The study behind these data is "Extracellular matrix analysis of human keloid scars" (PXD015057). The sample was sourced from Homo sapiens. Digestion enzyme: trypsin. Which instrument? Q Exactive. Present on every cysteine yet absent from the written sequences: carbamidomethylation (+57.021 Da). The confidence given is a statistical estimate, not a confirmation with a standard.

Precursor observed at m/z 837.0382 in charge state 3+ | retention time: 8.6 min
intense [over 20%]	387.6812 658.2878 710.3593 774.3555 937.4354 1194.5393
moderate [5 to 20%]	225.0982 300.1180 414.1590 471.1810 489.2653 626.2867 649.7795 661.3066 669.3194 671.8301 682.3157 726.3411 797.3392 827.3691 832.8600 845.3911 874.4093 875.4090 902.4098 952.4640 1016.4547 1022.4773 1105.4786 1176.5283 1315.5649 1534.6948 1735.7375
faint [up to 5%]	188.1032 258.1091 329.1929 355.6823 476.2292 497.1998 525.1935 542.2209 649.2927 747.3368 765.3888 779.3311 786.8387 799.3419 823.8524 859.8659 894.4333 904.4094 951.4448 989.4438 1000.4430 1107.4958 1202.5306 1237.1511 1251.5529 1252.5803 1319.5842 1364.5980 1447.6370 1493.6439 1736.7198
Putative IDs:
1) GDAGPAGPKGEP(+15.99)GSP(+15.99)GENGAP(+15.99)GQM(+15.99)GPR (possible)
Labelled peaks: 258.1091 = P(+15.99)GS internal; 300.1180 = GEP(+15.99) internal; 329.1929 = y3; 355.6823 = y7-CH4SO 2+; 387.6812 = y7 2+; 414.1590 = P(+15.99)GEN internal; 471.1810 = P(+15.99)GENG internal; 476.2292 = y4; 542.2209 = P(+15.99)GENGA internal; 626.2867 = y13-CH4SO 2+; 649.7795 = y13-NH3 2+; 658.2878 = y13 2+; 661.3066 = y6; 710.3593 = y7-CH4SO; 774.3555 = y7; 786.8387 = y16 2+; 823.8524 = b19-H2O 2+; 832.8600 = b19 2+; 845.3911 = y8; 859.8659 = b20-NH3 2+; 902.4098 = y9; 937.4354 = b11; 952.4640 = y10-CH4SO; 1016.4547 = y10; 1107.4958 = b13; 1176.5283 = b14-H2O; 1194.5393 = b14; 1202.5306 = y12; 1315.5649 = y13; 1364.5980 = b16; 1493.6439 = b17; 1735.7375 = b20